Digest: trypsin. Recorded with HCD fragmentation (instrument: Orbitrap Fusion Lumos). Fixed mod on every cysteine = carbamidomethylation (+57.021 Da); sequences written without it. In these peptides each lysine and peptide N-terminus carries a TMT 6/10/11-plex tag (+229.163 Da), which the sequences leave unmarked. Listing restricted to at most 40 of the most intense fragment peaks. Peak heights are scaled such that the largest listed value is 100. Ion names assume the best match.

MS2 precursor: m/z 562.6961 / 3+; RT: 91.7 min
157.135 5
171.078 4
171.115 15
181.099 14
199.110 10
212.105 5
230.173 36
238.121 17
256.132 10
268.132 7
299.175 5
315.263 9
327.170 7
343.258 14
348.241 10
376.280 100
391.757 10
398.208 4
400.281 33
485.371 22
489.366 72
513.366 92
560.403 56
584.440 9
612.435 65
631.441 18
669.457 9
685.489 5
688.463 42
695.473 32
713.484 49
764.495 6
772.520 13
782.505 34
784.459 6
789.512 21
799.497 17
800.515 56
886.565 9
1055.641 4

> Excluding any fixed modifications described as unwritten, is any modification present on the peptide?
Negative.

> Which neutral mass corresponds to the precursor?
Computed: 1685.066 Da. Method: (m/z − 1.00728) × 3.

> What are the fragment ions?
171.12 = int. GI | 181.10 = int. PT-H2O | 199.11 = int. PT | 230.17 = whole tag | 238.12 = int. PTG-H2O | 256.13 = int. PTG | 315.26 = a1 | 327.17 = int. PTGA | 343.26 = b1 | 376.28 = y1 | 398.21 = int. PTGAA | 400.28 = b2 | 485.37 = a3 | 489.37 = y2 | 513.37 = b3 | 560.40 = y3 | 584.44 = a4 | 612.44 = b4 | 631.44 = y4 | 685.49 = a5 | 688.46 = y5 | 695.47 = b5-H2O | 713.48 = b5 | 772.52 = a6 | 782.51 = b6-H2O | 789.51 = y6 | 800.52 = b6 | 886.57 = y7 | 1055.64 = b9

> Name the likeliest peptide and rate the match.
IGIVTSPTGAAIK (prob. 0.99)